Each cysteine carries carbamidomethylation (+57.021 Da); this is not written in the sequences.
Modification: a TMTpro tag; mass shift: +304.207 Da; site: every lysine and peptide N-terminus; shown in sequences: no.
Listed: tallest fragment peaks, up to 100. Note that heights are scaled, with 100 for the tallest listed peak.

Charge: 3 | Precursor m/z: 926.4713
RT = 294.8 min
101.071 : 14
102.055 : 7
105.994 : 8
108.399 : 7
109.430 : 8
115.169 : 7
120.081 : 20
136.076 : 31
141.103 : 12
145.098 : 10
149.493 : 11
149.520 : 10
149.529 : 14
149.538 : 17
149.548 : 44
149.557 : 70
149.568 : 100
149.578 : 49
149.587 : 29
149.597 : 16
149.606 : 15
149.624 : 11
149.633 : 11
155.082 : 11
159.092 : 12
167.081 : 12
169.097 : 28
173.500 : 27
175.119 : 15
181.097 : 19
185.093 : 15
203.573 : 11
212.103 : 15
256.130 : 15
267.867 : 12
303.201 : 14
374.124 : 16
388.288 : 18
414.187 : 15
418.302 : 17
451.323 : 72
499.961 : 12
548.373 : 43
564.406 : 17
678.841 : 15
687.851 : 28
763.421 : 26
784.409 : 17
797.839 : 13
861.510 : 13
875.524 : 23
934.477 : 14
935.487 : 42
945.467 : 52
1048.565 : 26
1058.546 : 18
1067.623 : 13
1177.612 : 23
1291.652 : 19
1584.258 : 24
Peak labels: 175.119 y1 +R, 945.467 y8, 1058.546 y9 +L, 418.302 b1 +L, 935.487 b5, 1048.565 b6 +L, 1177.612 b7 +E, 1291.652 b8 +N, 101.071 Q immonium, 102.055 E immonium
Top hit: LECLDLENTVEVLPSESLQER [90%]
Molecular formula: C112[13C]7H198N28[15N]2O43S
Monoisotopic mass: 2776.4125 Da
Mass error: -7.4 ppm
Intensity explained: 18%
Bonds covered: 8 of 20
Organism: Mus musculus
Measured neutral mass: 2776.392 Da
Residues whose order the peaks leave open: E2-D5, T9-V12, P14-E20

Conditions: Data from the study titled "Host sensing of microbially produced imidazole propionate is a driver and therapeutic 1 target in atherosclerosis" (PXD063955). Sample: Mus musculus. The study tests whether the microbial metabolite imidazole propionate (ImP) drives atherosclerosis through the imidazoline-1 receptor in myeloid cells. Mouse bone marrow-derived macrophages and embryonic fibroblasts were treated in vitro with or without ImP (10 µM), with or without the receptor antagonist AGN192403, for 3 h, then analysed by proteomics and phosphoproteomics. Peptides were produced with trypsin as the protease. Spectra were acquired by HCD fragmentation; the instrument was Orbitrap Fusion.